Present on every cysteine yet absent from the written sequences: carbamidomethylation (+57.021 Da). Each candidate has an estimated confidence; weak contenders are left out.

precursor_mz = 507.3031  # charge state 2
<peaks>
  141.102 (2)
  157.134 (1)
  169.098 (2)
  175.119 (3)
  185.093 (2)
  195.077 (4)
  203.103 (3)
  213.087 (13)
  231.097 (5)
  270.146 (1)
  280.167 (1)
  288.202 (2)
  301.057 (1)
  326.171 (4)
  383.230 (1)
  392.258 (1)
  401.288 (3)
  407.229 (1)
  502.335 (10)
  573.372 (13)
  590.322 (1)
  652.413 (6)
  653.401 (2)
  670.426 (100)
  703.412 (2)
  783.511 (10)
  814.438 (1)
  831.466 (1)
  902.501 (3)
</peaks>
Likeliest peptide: ETLPATILR
Estimated confidence: 99%
Modified residues: none
Backbone bonds with an ion: 7 of 8
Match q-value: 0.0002
Protein: Conserved oligomeric Golgi complex subunit 7 (LOC113492313, A0A7E5VBA7)
Residues: 339-347
Species: Trichoplusia ni
Neutral mass: 1012.592 Da
Marked peaks:
<peaks>
  141.102 (2) "internal-PA-CO"
  157.134 (1) "?"
  169.098 (2) "internal-PA"
  175.119 (3) "y1"
  185.093 (2) "?"
  195.077 (4) "?"
  203.103 (3) "a2"
  213.087 (13) "b2-H2O"
  231.097 (5) "b2"
  270.146 (1) "internal-PAT"
  280.167 (1) "?"
  288.202 (2) "y2"
  301.057 (1) "?"
  326.171 (4) "b3-H2O"
  383.230 (1) "internal-TLPA"
  392.258 (1) "y7(2+)"
  401.288 (3) "y3"
  407.229 (1) "?"
  502.335 (10) "y4"
  573.372 (13) "y5"
  590.322 (1) "?"
  652.413 (6) "y6-H2O"
  653.401 (2) "y6-NH3"
  670.426 (100) "y6"
  703.412 (2) "?"
  783.511 (10) "y7"
  814.438 (1) "?"
  831.466 (1) "?"
  902.501 (3) "?"
</peaks>

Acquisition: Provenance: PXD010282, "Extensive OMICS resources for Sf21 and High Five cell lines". The study covers Spodoptera frugiperda and Trichoplusia ni. Sample conditions: strain: High Five; material: cells; extract: tryptic peptides, high pH reversed-phase prefractionated; method: MaxQuant Andromeda peak list, HCD FTMS. The peptides come from proteins digested with trypsin. Fragment m/z values are singly charged equivalents where a charge could be assigned, and as recorded otherwise.